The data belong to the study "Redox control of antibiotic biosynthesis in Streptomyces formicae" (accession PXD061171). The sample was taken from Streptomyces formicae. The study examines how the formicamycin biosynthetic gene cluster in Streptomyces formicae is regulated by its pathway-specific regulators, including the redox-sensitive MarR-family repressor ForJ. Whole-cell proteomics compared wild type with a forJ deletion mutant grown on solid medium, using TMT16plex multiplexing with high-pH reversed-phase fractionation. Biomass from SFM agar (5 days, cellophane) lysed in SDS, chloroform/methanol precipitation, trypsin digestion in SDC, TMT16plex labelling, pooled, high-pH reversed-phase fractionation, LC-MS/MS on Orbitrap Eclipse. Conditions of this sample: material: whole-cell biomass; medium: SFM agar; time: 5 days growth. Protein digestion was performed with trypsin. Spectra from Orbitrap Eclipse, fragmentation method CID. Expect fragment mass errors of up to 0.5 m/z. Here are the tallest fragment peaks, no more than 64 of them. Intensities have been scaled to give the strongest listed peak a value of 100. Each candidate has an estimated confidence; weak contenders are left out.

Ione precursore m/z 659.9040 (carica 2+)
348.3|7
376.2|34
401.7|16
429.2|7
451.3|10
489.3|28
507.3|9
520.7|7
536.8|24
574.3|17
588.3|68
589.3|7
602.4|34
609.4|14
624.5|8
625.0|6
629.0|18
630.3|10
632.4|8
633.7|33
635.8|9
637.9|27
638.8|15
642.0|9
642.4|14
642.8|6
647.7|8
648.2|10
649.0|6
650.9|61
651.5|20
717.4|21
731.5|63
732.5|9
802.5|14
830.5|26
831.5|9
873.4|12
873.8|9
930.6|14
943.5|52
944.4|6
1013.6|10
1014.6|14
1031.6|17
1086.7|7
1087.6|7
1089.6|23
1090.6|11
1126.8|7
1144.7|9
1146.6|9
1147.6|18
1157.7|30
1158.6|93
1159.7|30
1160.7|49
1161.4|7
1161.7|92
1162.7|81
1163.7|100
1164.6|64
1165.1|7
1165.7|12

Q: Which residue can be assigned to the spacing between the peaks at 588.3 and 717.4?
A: The interval measures 129.1 and matches glutamate (E), residue mass 129.0.

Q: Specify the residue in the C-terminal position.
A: Arginine, R.

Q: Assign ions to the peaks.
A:
588.3  y6
717.4  y7 +E
830.5  y8 +L
943.5  y9 +L
376.2  b1 +(tmtpro)-A
489.3  b2 +L
602.4  b3 +L
731.5  b4 +E
802.5  b5 +A
873.4  b6 +A
930.6  b7 +G
1031.6  b8 +T
1144.7  b9 +L
429.2  y4-NH3
1013.6  b8-H2O
1126.8  b9-H2O
348.3  a1
650.9  prec-H2O 2+
589.3  y6 isotope
732.5  b4 isotope
831.5  y8 isotope
944.4  y9 isotope

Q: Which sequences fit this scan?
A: (tmtpro)-ALLEAAGTLR
Match confidence: 99%
Also possible: -

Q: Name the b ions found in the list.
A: b1, b2, b3, b4, b5, b6, b7, b8 and b9.